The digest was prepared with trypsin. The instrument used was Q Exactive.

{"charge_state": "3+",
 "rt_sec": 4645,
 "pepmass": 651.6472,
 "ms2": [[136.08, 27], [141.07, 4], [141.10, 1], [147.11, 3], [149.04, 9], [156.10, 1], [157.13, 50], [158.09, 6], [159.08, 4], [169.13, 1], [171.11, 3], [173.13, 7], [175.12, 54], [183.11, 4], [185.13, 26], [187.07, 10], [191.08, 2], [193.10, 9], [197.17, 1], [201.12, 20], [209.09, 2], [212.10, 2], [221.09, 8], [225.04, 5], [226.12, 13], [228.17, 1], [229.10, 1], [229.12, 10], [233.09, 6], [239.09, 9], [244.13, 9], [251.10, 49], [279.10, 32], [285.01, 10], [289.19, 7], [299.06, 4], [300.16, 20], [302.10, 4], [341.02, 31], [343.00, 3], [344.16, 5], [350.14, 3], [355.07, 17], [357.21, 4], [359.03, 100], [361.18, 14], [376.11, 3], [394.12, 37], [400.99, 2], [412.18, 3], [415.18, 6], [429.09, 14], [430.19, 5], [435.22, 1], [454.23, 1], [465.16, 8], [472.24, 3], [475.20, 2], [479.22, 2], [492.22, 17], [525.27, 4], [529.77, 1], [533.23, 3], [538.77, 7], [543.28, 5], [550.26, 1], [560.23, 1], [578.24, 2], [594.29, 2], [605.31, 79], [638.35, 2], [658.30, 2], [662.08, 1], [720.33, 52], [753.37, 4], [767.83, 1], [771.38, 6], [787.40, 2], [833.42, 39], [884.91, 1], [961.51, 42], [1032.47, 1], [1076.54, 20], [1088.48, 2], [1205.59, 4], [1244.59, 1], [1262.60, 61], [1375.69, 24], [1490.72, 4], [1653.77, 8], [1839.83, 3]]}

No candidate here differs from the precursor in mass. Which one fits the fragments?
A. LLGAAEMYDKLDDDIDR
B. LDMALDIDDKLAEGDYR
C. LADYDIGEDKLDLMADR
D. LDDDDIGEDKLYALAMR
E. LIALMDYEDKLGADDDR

C, that is, LADYDIGEDKLDLMADR.

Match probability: 99%
Ions assigned: [(136.08, "imm Y"), (157.13, "a2"), (158.09, "y1-NH3"), (159.08, "internal-AD-CO"), (171.11, "internal-IG"), (175.12, "y1"), (185.13, "b2"), (187.07, "internal-AD"), (201.12, "internal-DI-CO"), (229.12, "internal-DI"), (244.13, "internal-DK"), (251.10, "internal-DY-CO"), (279.10, "internal-DY"), (300.16, "b3"), (302.10, "internal-GED"), (344.16, "y3-NH3"), (350.14, "internal-ADY"), (357.21, "internal-DKL"), (361.18, "y3"), (394.12, "internal-DYD"), (415.18, "internal-DIGE"), (430.19, "internal-GEDK"), (465.16, "internal-ADYD"), (472.24, "internal-DKLD"), (492.22, "y4"), (529.77, "y9-H2O^2"), (538.77, "y9^2"), (560.23, "b5-H2O"), (578.24, "b5"), (594.29, "y10-H2O^2"), (605.31, "y5"), (720.33, "y6"), (833.42, "y7"), (884.91, "y15^2"), (961.51, "y8"), (1076.54, "y9"), (1205.59, "y10"), (1244.59, "y11-H2O"), (1262.60, "y11"), (1375.69, "y12"), (1490.72, "y13"), (1653.77, "y14"), (1839.83, "y16")]